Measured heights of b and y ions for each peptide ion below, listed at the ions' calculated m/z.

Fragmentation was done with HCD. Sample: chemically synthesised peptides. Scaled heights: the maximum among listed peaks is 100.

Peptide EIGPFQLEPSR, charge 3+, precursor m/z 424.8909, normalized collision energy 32
m/z 175.119: 13 <y1>
m/z 180.106: 2 <y3^2>
m/z 243.134: 6 <b2>
m/z 262.151: 11 <y2>
m/z 359.204: 100 <y3>
m/z 487.259: 2 <y8^2>
m/z 488.246: 21 <y4>
m/z 544.277: 6 <b5>
m/z 601.330: 25 <y5>
m/z 672.335: 5 <b6>

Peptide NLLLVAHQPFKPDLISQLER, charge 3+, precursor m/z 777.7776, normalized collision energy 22
m/z 228.134: 14 <b2>
m/z 341.218: 32 <b3>
m/z 454.302: 8 <b4>
m/z 599.843: 11 <y10^2>
m/z 631.374: 25 <b11^2>
m/z 721.904: 26 <y12^2>
m/z 745.420: 14 <y6>
m/z 854.462: 26 <y14^2>
m/z 889.525: 10 <b8>
m/z 889.981: 64 <y15^2>
m/z 939.515: 77 <y16^2>
m/z 996.057: 100 <y17^2>
m/z 1052.599: 64 <y18^2>
m/z 1070.584: 51 <y9>
m/z 1133.647: 12 <b10>

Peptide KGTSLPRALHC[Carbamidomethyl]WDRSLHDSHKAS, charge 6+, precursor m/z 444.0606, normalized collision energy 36
m/z 106.050: 100 <y1>
m/z 177.087: 35 <y2>
m/z 186.124: 7 <b2>
m/z 221.624: 33 <y4^2>
m/z 265.140: 71 <y5^2>
m/z 287.171: 8 <b3>
m/z 305.182: 37 <y3>
m/z 322.654: 14 <y6^2>
m/z 370.724: 7 <b7^2>
m/z 379.863: 8 <y10^3>
m/z 442.241: 35 <y4>
m/z 462.785: 21 <b9^2>
m/z 480.232: 13 <y12^3>
m/z 487.287: 22 <b5>
m/z 491.241: 5 <y9^2>
m/z 529.273: 37 <y5>
m/z 531.314: 34 <b10^2>
m/z 533.576: 17 <y13^3>
m/z 589.302: 9 <b15^3>
m/z 611.330: 8 <b11^2>
m/z 644.300: 13 <y6>
m/z 725.020: 13 <y18^3>

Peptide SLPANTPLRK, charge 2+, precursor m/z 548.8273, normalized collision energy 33
m/z 147.113: 2 <y1>
m/z 201.123: 7 <b2>
m/z 298.176: 1 <b3>
m/z 303.214: 1 <y2>
m/z 364.724: 3 <y6^2>
m/z 400.243: 4 <y7^2>
m/z 416.298: 1 <y3>
m/z 448.769: 100 <y8^2>
m/z 505.311: 2 <y9^2>
m/z 513.351: 20 <y4>
m/z 614.398: 9 <y5>
m/z 728.441: 31 <y6>
m/z 799.478: 24 <y7>
m/z 896.531: 50 <y8>

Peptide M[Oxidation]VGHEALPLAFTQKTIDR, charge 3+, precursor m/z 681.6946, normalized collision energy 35
m/z 175.119: 81 <y1>
m/z 247.111: 10 <b2>
m/z 290.146: 8 <y2>
m/z 304.133: 5 <b3>
m/z 316.690: 4 <y5^2>
m/z 321.139: 5 <b6^2>
m/z 377.681: 6 <b7^2>
m/z 403.230: 11 <y3>
m/z 426.208: 44 <b8^2>
m/z 431.243: 13 <y7^2>
m/z 441.191: 10 <b4>
m/z 482.750: 7 <b9^2>
m/z 504.278: 54 <y4>
m/z 504.777: 16 <y8^2>
m/z 518.268: 6 <b10^2>
m/z 540.296: 13 <y9^2>
m/z 570.234: 12 <b5>
m/z 632.373: 51 <y5>
m/z 641.271: 28 <b6>
m/z 645.364: 45 <y11^2>
m/z 701.906: 6 <y12^2>
m/z 737.425: 5 <y13^2>
m/z 754.355: 100 <b7>
m/z 760.431: 35 <y6>
m/z 801.946: 8 <y14^2>
m/z 851.408: 3 <b8>
m/z 861.479: 55 <y7>
m/z 898.986: 4 <y16^2>
m/z 964.492: 14 <b9>
m/z 1008.547: 40 <y8>
m/z 1035.529: 18 <b10>
m/z 1079.584: 32 <y9>
m/z 1192.668: 8 <y10>
m/z 1289.721: 25 <y11>